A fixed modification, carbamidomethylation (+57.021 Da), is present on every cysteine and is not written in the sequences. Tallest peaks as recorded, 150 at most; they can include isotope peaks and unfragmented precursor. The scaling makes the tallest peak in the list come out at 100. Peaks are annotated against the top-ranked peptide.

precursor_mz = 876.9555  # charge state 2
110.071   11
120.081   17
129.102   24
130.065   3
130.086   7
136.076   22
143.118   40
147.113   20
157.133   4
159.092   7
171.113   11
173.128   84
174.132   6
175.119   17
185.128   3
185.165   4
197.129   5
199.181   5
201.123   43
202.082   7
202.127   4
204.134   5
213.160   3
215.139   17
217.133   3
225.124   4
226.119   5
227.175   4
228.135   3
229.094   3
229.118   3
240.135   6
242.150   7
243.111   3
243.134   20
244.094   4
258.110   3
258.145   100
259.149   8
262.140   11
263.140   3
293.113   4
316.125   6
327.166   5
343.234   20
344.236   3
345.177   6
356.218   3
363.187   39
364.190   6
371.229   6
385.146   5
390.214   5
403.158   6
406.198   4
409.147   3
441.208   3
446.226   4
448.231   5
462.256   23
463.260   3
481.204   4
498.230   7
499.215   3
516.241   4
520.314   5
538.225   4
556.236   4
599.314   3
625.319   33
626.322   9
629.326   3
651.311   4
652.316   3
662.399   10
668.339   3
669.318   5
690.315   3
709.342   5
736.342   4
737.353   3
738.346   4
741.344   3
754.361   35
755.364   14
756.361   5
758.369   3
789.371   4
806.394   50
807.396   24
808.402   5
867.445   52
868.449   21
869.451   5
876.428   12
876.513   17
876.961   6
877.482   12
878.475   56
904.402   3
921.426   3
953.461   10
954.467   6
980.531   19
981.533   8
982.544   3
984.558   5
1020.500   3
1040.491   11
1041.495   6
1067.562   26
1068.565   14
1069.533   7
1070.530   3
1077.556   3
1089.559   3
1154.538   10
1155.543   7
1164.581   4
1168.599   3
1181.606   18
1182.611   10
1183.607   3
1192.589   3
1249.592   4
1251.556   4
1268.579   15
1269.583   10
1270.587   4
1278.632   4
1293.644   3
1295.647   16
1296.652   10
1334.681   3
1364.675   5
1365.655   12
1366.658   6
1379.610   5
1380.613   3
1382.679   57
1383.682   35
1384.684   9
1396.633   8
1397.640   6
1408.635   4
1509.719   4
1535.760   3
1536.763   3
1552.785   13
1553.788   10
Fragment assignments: y1 = 147.11; y2 = 262.14; y3 = 363.19; y4 = 462.26; y5 = 625.32; y6 = 754.36; y7 = 867.45; y8 = 980.53; y9 = 1067.56; y10 = 1181.61; y11 = 1295.65; y12 = 1382.68; y14 = 1552.79; b2 = 201.12; b3 = 258.15; b4 = 371.23; y1-H2O = 129.10; y1-NH3 = 130.09; y3-H2O = 345.18; y10-NH3 = 1164.58; y11-NH3 = 1278.63; y12-H2O = 1364.68; y12-NH3 = 1365.66; y14-NH3 = 1535.76; b3-H2O = 240.14; b7-H2O = 668.34; b7-NH3 = 669.32; a2 = 173.13; a4 = 343.23; int(IG-CO) = 143.12; int(IG) = 171.11; int(II-CO) = 199.18; int(SN) = 202.08; int(IE-CO) = 215.14; int(IE-H2O) = 225.12; int(II) = 227.18; int(NN) = 229.09; int(IE) = 243.13; int(YV) = 263.14; int(EY) = 293.11; int(SNN) = 316.13; int(IIE) = 356.22; int(YVT) = 364.19; int(SNNS) = 403.16; int(IEY) = 406.20; Imm-Y = 136.08; a2 M+1 = 174.13; b2 M+1 = 202.13; b3 M+1 = 259.15; a4 M+1 = 344.24; y4 M+1 = 463.26; y5 M+1 = 626.32; y6 M+1 = 755.36; y6 M+2 = 756.36; y7 M+1 = 868.45; y7 M+2 = 869.45; y8 M+1 = 981.53; y8 M+2 = 982.54; y9 M+1 = 1068.57; y10 M+1 = 1182.61; y10 M+2 = 1183.61; y11 M+1 = 1296.65; y12-NH3 M+1 = 1366.66; y12 M+1 = 1383.68; y12 M+2 = 1384.68; y14-NH3 M+1 = 1536.76; y14 M+1 = 1553.79
ID: SIGISNNSIIEYVTDK, near certain
PTMs: none
Formula: C76H125N19O28
Calculated mass: 1751.8941 Da
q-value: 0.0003
Precursor neutral mass: 1751.896 Da
Residues the ladder does not order: S1-I2

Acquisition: Protease used: trypsin. Peptides were fragmented with HCD and the spectra were recorded on Orbitrap Exploris 480.